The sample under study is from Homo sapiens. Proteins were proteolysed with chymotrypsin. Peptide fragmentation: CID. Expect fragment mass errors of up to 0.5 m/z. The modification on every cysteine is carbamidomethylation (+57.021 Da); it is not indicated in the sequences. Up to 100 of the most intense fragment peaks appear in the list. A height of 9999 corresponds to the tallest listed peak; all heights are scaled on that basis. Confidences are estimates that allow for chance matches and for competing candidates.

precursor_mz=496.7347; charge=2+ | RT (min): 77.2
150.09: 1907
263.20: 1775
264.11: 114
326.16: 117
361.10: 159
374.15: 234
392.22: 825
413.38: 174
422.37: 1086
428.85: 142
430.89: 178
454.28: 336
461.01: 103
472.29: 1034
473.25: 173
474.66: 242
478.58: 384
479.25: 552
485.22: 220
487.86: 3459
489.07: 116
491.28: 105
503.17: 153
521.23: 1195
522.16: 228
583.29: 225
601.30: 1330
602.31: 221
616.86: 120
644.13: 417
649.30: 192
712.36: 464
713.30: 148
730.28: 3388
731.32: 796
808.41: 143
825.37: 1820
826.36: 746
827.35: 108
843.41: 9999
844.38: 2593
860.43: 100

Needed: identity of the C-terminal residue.
Methionine (M)

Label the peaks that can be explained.
150.09 y1 +M; 263.20 y2 +L; 392.22 y3 +E; 521.23 y4 +E; 472.29 b4; 601.30 b5 +E; 730.28 b6 +E; 843.41 b7 +L; 374.15 y3-18; 454.28 b4-18; 583.29 b5-18; 712.36 b6-18; 825.37 b7-18; 487.86 prec-18(2+); 473.25 b4 isotope; 522.16 y4 isotope; 602.31 b5 isotope; 731.32 b6 isotope; 844.38 b7 isotope

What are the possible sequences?
ETLQEELM [99%]

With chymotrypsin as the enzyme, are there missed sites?
Number missed: 2, directly after L3 and L7.

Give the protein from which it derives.
Keratin, type I cytoskeletal 9 (KRT9, P35527), residues 279 to 286.

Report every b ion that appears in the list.
b4, b5, b6 and b7.